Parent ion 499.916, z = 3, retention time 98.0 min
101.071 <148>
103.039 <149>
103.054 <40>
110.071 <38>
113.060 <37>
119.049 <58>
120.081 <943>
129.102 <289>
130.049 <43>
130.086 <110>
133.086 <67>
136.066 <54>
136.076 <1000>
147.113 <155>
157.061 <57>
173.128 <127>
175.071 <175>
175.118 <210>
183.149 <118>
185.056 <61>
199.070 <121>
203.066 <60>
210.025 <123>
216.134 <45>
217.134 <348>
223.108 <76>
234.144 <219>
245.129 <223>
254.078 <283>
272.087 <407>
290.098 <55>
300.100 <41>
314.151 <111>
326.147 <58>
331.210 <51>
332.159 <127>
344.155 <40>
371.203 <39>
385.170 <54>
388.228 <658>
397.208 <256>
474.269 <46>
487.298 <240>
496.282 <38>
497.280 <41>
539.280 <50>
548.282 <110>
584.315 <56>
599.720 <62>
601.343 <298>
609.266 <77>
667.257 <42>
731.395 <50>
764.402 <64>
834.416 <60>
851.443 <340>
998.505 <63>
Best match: DSSIPFSYNVGGVR (firm, 99%)
Modifications: none; Formula: C66H100N18O22; Monoisotopic mass: 1496.7260 Da; Cleavages seen: 11 of 13; Measured neutral mass: 1496.726 Da
Peak annotations:
- immonium F, 120.081
- immonium Y, 136.076
- a2+, 175.071
- y1+, 175.118
- b2-H2O+, 185.056
- b2+, 203.066
- internal-PF-CO, 217.134
- internal-PF, 245.129
- b3-H2O+, 272.087
- b3+, 290.098
- internal-PFS-H2O, 314.151
- y3+, 331.210
- internal-PFS, 332.159
- y4-NH3+, 371.203
- b4-H2O+, 385.170
- y4+, 388.228
- y5+, 487.298
- y10-H2O++, 539.280
- y10++, 548.282
- y6-NH3+, 584.315
- y6+, 601.343
- internal-PFSYN, 609.266
- y7+, 764.402
- y8-NH3+, 834.416
- y8+, 851.443
- y9+, 998.505

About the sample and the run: Enzyme: trypsin. Fragmentation by HCD; spectra measured on Q Exactive HF.